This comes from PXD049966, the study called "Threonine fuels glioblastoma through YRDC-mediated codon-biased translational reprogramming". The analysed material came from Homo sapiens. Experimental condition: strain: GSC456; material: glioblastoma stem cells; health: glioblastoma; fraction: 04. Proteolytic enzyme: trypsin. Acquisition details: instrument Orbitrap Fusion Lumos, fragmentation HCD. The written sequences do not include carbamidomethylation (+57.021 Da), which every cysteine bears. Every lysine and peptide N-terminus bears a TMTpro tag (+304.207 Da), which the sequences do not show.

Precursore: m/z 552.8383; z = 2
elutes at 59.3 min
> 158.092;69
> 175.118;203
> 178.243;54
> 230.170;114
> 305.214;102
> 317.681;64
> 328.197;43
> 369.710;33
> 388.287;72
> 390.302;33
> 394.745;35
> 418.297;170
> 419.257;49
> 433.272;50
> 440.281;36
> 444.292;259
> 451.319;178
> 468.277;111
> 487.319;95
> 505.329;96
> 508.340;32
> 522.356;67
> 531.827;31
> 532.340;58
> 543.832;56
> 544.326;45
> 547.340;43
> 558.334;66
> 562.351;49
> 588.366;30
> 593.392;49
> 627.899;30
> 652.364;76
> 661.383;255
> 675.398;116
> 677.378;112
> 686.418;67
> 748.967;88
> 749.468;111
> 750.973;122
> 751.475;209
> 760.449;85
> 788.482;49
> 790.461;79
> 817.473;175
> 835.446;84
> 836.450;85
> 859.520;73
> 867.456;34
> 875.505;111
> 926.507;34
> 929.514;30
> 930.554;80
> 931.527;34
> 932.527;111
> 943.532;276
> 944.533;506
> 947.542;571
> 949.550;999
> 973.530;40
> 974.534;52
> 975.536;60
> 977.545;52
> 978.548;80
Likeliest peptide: NLEVGIR
ID confidence: 98%
Calculated mass: 1103.6623 Da
Precursor mass error: -0.3 ppm
Share of listed intensity explained: 21%
Cleavages seen: 6 of 6
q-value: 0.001
Source protein: Leydig cell tumor 10 kDa protein homolog (C19orf53, Q9UNZ5)
Location: 52-58
Observed mass: 1103.662 Da
Residues whose order the peaks leave open: none
Fragment annotation: 444.292 y4, 661.383 b3, 175.118 y1, 817.473 b5, 305.214 intact tag, 760.449 b4, 930.554 b6, 158.092 y1-NH3, 686.418 y6, 532.340 b2, 543.832 parent-H2O++, 419.257 b1, 544.326 parent-NH3++, 328.197 y3-NH3